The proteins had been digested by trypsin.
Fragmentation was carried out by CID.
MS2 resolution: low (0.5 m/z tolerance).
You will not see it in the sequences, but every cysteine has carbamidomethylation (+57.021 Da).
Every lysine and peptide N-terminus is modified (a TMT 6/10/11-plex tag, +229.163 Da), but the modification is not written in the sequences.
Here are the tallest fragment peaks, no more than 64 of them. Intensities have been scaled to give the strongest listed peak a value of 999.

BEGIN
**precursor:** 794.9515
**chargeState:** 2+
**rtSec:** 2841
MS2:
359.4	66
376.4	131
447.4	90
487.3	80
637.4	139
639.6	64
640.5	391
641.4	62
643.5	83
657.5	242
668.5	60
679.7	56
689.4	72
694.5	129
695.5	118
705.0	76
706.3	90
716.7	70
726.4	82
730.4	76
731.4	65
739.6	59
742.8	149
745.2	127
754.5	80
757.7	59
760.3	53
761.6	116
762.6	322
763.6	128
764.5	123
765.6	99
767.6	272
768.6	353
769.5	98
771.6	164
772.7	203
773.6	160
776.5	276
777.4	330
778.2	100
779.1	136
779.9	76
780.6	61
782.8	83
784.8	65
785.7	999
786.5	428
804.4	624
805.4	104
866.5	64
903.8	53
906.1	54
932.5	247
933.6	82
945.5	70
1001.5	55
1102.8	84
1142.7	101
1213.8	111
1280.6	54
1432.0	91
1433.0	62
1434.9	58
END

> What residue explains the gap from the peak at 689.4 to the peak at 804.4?
Delta = 115.0; match: aspartate (D) (residue mass 115.0).

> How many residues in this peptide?
It contains 10 residues.

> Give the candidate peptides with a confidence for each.
EQTTDQPLAK - 0.99

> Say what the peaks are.
| m/z | ion |
|---|---|
| 376.4 | y1 |
| 447.4 | y2 |
| 487.3 | b2 |
| 639.6 | y4-H2O |
| 640.5 | y4-NH3 |
| 641.4 | y4-NH3 iso1 |
| 657.5 | y4 |
| 689.4 | b4 |
| 768.6 | y5-NH3 |
| 769.5 | y5-NH3 iso1 |
| 776.5 | a5 |
| 785.7 | y5 |
| 804.4 | b5 |
| 805.4 | b5 iso1 |
| 932.5 | b6 |
| 933.6 | b6 iso1 |
| 1102.8 | y8 |
| 1142.7 | b8 |
| 1213.8 | b9 |

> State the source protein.
Mucosa-associated lymphoid tissue lymphoma translocation protein 1 (MALT1, Q9UDY8), residues 332 to 341.

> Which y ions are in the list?
y1, y2, y4, y5 and y8.

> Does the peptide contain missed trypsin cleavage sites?
Missed sites: 0.